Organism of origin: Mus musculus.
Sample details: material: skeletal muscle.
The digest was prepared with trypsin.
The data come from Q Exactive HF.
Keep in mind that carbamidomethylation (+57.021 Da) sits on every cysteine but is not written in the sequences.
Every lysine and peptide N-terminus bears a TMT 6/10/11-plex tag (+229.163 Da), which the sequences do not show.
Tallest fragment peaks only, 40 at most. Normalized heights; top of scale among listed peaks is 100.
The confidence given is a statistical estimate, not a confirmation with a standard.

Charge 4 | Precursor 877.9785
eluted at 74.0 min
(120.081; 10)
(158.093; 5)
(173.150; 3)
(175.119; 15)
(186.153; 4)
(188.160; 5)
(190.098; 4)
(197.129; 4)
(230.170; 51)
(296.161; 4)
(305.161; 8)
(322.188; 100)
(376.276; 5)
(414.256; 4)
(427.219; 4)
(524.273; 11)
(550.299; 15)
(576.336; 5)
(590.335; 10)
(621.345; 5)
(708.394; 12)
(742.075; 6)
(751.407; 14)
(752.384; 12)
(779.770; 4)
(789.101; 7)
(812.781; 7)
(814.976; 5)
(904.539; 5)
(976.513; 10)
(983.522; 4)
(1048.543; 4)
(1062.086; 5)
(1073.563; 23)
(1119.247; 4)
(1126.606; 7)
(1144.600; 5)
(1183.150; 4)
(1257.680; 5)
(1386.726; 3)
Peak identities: 175.119 [y1], 322.188 [y2], 550.299 [y4], 976.513 [y8], 1073.563 [y9], 1144.600 [y10], 1257.680 [y11], 1386.726 [y12], 983.522 [y21^3], 414.256 [b2], 590.335 [b6^2], 1062.086 [b12^2], 708.394 [b12^3], 1126.606 [b13^2], 751.407 [b13^3], 1183.150 [b14^2], 789.101 [b14^3], 812.781 [b15^3], 158.093 [y1-NH3], 305.161 [y2-NH3], 296.161 [int PPT], 427.219 [int PTLD], 524.273 [int PPTLD], 120.081 [imm F], 230.170 [whole tag]
Best match: PSFCTKPITCKDELAPPTLDLDFR (0.90)
Modifications: only the fixed ones
Precursor mass error: +3.8 ppm
Matched intensity: 82%
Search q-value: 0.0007
Observed mass: 3507.885 Da
Residues the ladder does not order: P1-S2, C4-K6, P7-D12, P17-D20, L21-D22